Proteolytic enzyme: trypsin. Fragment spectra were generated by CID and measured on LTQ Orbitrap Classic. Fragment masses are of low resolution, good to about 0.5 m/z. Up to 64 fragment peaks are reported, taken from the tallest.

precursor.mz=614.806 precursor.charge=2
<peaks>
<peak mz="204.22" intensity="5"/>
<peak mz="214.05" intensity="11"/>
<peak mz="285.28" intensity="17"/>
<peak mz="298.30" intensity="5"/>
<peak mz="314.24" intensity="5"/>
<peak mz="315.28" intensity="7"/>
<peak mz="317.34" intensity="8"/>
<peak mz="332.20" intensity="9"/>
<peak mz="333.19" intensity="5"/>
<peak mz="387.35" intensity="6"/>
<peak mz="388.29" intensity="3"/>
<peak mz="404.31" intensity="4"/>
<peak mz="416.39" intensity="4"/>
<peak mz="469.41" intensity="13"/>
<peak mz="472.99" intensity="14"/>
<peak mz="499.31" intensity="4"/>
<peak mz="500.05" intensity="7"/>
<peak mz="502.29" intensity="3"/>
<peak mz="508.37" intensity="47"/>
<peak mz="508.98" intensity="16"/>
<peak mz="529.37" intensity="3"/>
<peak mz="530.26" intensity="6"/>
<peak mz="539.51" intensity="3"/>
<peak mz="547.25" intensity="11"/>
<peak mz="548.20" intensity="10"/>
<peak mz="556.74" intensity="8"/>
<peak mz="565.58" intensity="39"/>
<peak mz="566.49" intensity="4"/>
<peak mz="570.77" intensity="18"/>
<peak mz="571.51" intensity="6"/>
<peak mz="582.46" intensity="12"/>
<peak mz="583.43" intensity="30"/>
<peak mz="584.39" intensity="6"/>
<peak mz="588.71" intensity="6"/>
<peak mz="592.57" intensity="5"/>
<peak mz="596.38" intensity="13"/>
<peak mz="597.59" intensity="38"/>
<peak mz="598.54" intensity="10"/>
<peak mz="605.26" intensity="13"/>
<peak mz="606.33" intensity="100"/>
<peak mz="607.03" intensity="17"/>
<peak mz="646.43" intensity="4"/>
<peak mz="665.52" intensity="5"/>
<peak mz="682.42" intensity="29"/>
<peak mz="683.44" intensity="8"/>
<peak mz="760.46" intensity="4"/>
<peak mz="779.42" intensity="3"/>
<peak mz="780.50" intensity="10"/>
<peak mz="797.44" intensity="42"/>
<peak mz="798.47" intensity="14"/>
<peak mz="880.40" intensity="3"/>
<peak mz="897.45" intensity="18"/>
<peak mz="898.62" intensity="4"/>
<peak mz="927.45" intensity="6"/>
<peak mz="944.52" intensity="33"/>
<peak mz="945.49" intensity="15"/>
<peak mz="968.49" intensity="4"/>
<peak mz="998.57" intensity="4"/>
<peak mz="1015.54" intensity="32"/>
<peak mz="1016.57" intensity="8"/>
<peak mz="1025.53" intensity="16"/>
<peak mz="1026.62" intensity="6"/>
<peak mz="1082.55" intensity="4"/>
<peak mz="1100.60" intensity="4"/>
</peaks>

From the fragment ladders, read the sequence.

A precursor at m/z 614.806 with charge 2+ means a neutral mass of 1227.597 Da.

y ions: C-terminus first, starting mass water plus a proton (19.018):
y2 204.22: +185.20 = a mass that would fit A + N, or G + K/Q
y3 332.20: +127.98 = K/Q
y4 469.41: +137.21 = H
y5 583.43: +114.02 = N
y6 682.42: +98.99 = V
y7 797.44: +115.02 = D
y8 944.52: +147.08 = F
y9 1015.54: +71.02 = A
Intact peptide (MH+) less the final y ion: 213.06 = a mass that would fit G + R, or N + V

b series, N-terminal end first, starting from the mass of a proton (1.007):
b2 214.05: +213.04 = a mass that would fit G + R, or N + V
b3 285.28: +71.23 = A
b5 547.25: +261.97 = a mass that would fit D + F, or D + M(+15.99), or M + M, or V + Y
b6 646.43: +99.18 = V
b7 760.46: +114.03 = N
b8 897.45: +136.99 = H
b9 1025.53: +128.08 = K/Q
b10 1082.55: +57.02 = G
From the last b ion to the whole peptide (MH+, less water): 128.04 = K/Q

These steps get as far as [213.04 Da]AFDVNH(K/Q)G(K/Q), leaving the gaps open.

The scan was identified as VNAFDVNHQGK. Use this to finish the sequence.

VN accounts for the 213.04 gap (calc. 213.111).
Calculated mass 1227.600 Da; observed 1227.597 Da.

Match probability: 99%
Annotation: 204.22 (y2); 214.05 (b2); 285.28 (b3); 314.24 (y3-H2O); 315.28 (y3-NH3); 332.20 (y3); 404.31 (a4); 469.41 (y4); 472.99 (y8++); 508.37 (y9++); 529.37 (b5-H2O); 530.26 (b5-NH3); 547.25 (b5); 565.58 (y10++); 583.43 (y5); 584.39 (y5 isotope); 646.43 (b6); 682.42 (y6); 683.44 (y6 isotope); 760.46 (b7); 779.42 (y7-H2O); 780.50 (y7-NH3); 797.44 (y7); 798.47 (y7 isotope); 880.40 (b8-NH3); 897.45 (b8); 898.62 (b8 isotope); 927.45 (y8-NH3); 944.52 (y8); 945.49 (y8 isotope); 998.57 (y9-NH3); 1015.54 (y9); 1016.57 (y9 isotope); 1025.53 (b9); 1026.62 (b9 isotope); 1082.55 (b10)